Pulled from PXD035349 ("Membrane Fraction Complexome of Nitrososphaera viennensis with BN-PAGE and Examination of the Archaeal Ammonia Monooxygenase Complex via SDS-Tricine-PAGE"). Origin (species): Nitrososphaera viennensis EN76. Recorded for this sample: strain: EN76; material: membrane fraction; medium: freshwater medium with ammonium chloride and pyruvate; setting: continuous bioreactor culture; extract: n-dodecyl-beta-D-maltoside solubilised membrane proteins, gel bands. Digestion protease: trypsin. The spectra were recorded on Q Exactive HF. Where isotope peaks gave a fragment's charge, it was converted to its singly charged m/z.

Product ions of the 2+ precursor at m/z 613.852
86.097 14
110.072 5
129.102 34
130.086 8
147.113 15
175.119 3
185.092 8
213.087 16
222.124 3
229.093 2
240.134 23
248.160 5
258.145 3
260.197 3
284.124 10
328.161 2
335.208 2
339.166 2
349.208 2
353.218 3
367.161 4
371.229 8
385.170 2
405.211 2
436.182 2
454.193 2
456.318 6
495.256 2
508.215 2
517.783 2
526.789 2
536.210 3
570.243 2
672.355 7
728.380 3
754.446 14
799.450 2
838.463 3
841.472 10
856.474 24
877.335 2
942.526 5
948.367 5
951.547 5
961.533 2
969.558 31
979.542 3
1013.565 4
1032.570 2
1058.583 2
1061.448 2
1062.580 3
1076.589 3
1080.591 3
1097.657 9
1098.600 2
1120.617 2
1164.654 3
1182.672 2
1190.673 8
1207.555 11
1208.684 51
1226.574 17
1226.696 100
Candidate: unassigned
Neutral mass: 1225.689 Da